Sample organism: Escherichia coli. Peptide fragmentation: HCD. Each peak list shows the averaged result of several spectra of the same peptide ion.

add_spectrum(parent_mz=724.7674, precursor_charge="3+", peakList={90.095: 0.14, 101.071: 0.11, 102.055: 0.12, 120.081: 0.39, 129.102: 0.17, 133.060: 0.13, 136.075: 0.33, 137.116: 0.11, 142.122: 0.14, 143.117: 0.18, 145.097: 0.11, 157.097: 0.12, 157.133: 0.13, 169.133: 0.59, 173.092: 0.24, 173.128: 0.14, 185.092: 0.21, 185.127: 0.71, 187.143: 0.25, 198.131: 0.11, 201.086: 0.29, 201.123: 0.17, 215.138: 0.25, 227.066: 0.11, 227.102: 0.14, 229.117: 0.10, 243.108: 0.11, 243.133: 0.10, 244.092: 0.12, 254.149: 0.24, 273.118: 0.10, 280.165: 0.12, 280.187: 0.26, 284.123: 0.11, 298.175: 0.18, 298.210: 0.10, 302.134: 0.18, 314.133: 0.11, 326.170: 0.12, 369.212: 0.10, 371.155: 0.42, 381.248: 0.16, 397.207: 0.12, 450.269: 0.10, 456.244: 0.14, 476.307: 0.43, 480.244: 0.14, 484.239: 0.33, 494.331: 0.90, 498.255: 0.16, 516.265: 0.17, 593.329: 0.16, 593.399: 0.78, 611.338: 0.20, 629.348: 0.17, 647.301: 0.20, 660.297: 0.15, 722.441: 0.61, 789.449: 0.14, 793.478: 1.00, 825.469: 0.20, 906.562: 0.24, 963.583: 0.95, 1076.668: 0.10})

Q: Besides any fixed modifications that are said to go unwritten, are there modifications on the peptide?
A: Yep: a heavy SILAC label on R21.

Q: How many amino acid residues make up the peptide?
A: 21 residues in total.

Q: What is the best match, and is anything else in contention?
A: LTTAELPVIASLGIAEVPVIR[Label:13C(6)15N(4)] (0.99)

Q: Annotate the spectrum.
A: y1 = 185.127, y2 = 298.210, y4 = 494.331, y5 = 593.399, y6 = 722.441, y7 = 793.478, y8 = 906.562, y9 = 963.583, y10 = 1076.668, b2 = 215.138, b5 = 516.265, b6 = 629.348, b8 = 825.469, b3-H2O = 298.175, b4-H2O = 369.212, b5-H2O = 498.255, b6-H2O = 611.338, a2 = 187.143, internal TA-CO = 145.097, internal TA = 173.092, internal SL-CO = 173.128, internal AE = 201.086, internal SL = 201.123, internal EV = 229.117, internal EL = 243.133, internal TAE-H2O = 284.123, internal TAE = 302.134, internal EVP = 326.170, internal PVIA = 381.248, internal AEVP = 397.207, E immonium = 102.055

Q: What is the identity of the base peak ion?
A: The annotation at m/z 793.478 is y7, which stands for the last 7 residues (AEVPVIR), charge 1+.